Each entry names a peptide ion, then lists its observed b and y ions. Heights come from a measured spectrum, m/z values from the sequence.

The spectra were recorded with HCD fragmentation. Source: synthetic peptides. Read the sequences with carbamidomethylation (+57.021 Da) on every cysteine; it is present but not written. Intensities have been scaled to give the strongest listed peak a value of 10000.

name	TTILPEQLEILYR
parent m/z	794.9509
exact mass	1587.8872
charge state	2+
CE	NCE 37
  175.119,600 (y1)
  203.103,1801 (b2)
  316.187,900 (b3)
  338.182,400 (y2)
  451.266,600 (y3)
  564.350,1000 (y4)
  580.819,500 (y9(2+))
  693.393,800 (y5)
  806.477,900 (y6)
  934.536,1400 (y7)
  1063.578,1000 (y8)
  1160.631,10000 (y9)
  1273.715,1200 (y10)
  1386.799,300 (y11)

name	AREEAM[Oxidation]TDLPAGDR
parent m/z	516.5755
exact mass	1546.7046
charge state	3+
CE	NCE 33
  175.119,1100 (y1)
  228.146,100 (b2)
  258.132,4099 (y5(2+))
  279.138,200 (b5(2+))
  314.674,200 (y6(2+))
  347.167,700 (y3)
  352.655,1000 (b6(2+))
  357.188,200 (b3)
  403.179,200 (b7(2+))
  418.204,1899 (y4)
  460.693,400 (b8(2+))
  486.231,700 (b4)
  515.257,10000 (y5)
  557.268,2000 (b5)
  628.341,1200 (y6)
  704.303,1100 (b6)
  743.368,400 (y7)
  805.351,100 (b7)
  844.416,400 (y8)
  920.378,2700 (b8)
  1033.462,500 (b9)

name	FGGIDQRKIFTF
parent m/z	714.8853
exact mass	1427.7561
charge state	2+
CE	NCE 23
  166.086,3044 (y1)
  205.097,870 (b2)
  262.119,870 (b3)
  267.134,3044 (y2)
  375.203,435 (b4)
  414.202,2174 (y3)
  470.274,870 (y7(2+))
  490.230,2174 (b5)
  508.288,3479 (b9(2+))
  581.822,8696 (b10(2+))
  612.840,2174 (y10(2+))
  632.346,10000 (b11(2+))
  641.351,5220 (y11(2+))
  811.482,435 (y6)
  902.484,1305 (b8)
  939.541,2610 (y7)
  1015.568,4348 (b9)
  1054.568,1740 (y8)
  1162.637,1305 (b10)

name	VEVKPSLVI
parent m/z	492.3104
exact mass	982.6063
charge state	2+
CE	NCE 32
  132.102,7900 (y1)
  229.118,7002 (b2)
  231.170,3501 (y2)
  328.187,1500 (b3)
  344.254,600 (y3)
  456.282,600 (b4)
  528.339,4900 (y5)
  553.334,1000 (b5)
  640.366,1000 (b6)
  656.434,2200 (y6)
  753.451,10000 (b7)
  755.503,3000 (y7)
  852.519,3101 (b8)
  884.545,1400 (y8)

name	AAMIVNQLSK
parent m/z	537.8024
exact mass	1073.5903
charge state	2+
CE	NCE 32
  143.081,1600 (b2)
  147.113,500 (y1)
  234.145,1100 (y2)
  274.122,3601 (b3)
  347.229,700 (y3)
  387.206,600 (b4)
  401.245,100 (y7(2+))
  466.765,300 (y8(2+))
  475.287,600 (y4)
  589.330,3201 (y5)
  688.399,10000 (y6)
  801.483,5498 (y7)
  932.523,2400 (y8)
  1003.560,200 (y9)

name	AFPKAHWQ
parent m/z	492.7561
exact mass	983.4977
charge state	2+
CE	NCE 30
  147.076,4399 (y1)
  219.113,1200 (b2)
  333.156,1000 (y2)
  383.703,10000 (y6(2+))
  457.238,800 (y7(2+))
  470.215,600 (y3)
  515.298,100 (b5)
  541.252,900 (y4)
  652.357,700 (b6)
  669.347,900 (y5)
  766.399,5601 (y6)
  838.436,200 (b7)

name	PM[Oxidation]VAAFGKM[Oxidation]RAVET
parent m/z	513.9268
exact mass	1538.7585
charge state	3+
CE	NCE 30
  120.066,10000 (y1)
  245.095,7856 (b2)
  249.108,714 (y2)
  344.164,2856 (b3)
  415.201,2142 (b4)
  425.726,357 (y7(2+))
  454.237,2500 (y8(2+))
  486.238,4644 (b5)
  527.771,1071 (y9(2+))
  561.283,357 (b10(2+))
  563.290,1428 (y10(2+))
  575.315,1428 (y5)
  596.802,1428 (b11(2+))
  598.808,2856 (y11(2+))
  646.336,2500 (b12(2+))
  648.342,7856 (y12(2+))
  710.857,2856 (b13(2+))
  721.860,4285 (y13(2+))
  722.350,6069 (y6)
  818.423,357 (b8)
  850.445,357 (y7)
  907.467,1786 (y8)

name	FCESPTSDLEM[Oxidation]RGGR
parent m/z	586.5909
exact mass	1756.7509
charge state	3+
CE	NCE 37
  175.119,1372 (y1)
  289.162,1569 (y3)
  296.653,392 (y5(2+))
  308.106,7256 (b2)
  417.716,3921 (y7(2+))
  437.149,1569 (b3)
  445.263,392 (y4)
  518.746,1177 (y9(2+))
  569.269,1372 (y10(2+))
  617.796,8823 (y11(2+))
  661.312,10000 (y12(2+))
  725.833,6470 (y13(2+))
  805.849,2549 (y14(2+))

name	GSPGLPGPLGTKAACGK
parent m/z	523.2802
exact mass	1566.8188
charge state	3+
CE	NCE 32
  145.061,200 (b2)
  147.113,400 (y1)
  204.134,300 (y2)
  299.135,300 (b4)
  364.165,200 (y3)
  396.705,100 (y8(2+))
  412.219,400 (b5)
  435.202,100 (y4)
  501.774,1500 (y10(2+))
  506.239,500 (y5)
  530.284,1200 (y11(2+))
  578.811,10000 (y12(2+))
  634.334,300 (y6)
  635.353,700 (y13(2+))
  663.864,800 (y14(2+))
  712.390,400 (y15(2+))
  735.382,300 (y7)
  792.403,800 (y8)
  905.487,200 (y9)
  1002.540,200 (y10)
  1059.562,300 (y11)
  1156.614,200 (y12)

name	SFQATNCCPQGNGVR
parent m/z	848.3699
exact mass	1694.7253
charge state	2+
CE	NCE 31
  175.119,1200 (y1)
  235.108,1899 (b2)
  274.187,300 (y2)
  331.209,1500 (y3)
  363.166,2800 (b3)
  434.203,1500 (b4)
  445.252,600 (y4)
  502.273,3000 (y5)
  524.227,300 (y9(2+))
  535.251,500 (b5)
  630.332,500 (y6)
  649.294,300 (b6)
  727.385,10000 (y7)
  731.320,300 (y13(2+))
  809.325,500 (b7)
  887.415,5200 (y8)
  1047.446,4299 (y9)
  1161.489,5400 (y10)
  1262.536,5400 (y11)
  1333.574,3799 (y12)
  1461.632,400 (y13)

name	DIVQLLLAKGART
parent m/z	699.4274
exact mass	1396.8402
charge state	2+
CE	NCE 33
  229.118,8096 (b2)
  276.167,476 (y2)
  328.187,4443 (b3)
  347.204,317 (y3)
  358.724,317 (y7(2+))
  404.225,3491 (y4)
  415.266,476 (y8(2+))
  456.245,4285 (b4)
  471.808,1428 (y9(2+))
  532.320,3650 (y5)
  535.838,2856 (y10(2+))
  569.329,3809 (b5)
  585.372,5713 (y11(2+))
  603.357,6982 (y6)
  639.898,635 (b12(2+))
  641.914,635 (y12(2+))
  682.413,1587 (b6)
  716.441,9204 (y7)
  795.497,476 (b7)
  829.525,10000 (y8)
  866.535,159 (b8)
  942.609,7617 (y9)
  1070.668,6030 (y10)
  1169.736,1746 (y11)

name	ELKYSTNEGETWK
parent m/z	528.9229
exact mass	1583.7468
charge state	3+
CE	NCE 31
  147.113,3401 (y1)
  243.134,300 (b2)
  310.656,200 (y5(2+))
  333.192,3000 (y2)
  371.229,100 (b3)
  432.198,100 (y7(2+))
  434.240,4900 (y3)
  534.292,200 (b4)
  563.282,2200 (y4)
  620.304,10000 (y5)
  671.817,1700 (y11(2+))
  722.372,400 (b6)
  728.359,100 (y12(2+))
  749.346,3999 (y6)
  836.415,300 (b7)
  863.389,1700 (y7)
  1051.469,200 (y9)
  1214.532,100 (y10)

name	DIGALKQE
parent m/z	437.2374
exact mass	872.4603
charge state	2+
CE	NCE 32
  148.060,1000 (y1)
  229.118,5098 (b2)
  276.119,3201 (y2)
  286.140,3999 (b3)
  357.177,1200 (b4)
  404.214,7798 (y3)
  517.298,3201 (y4)
  588.335,1500 (y5)
  645.357,10000 (y6)
  726.414,200 (b7)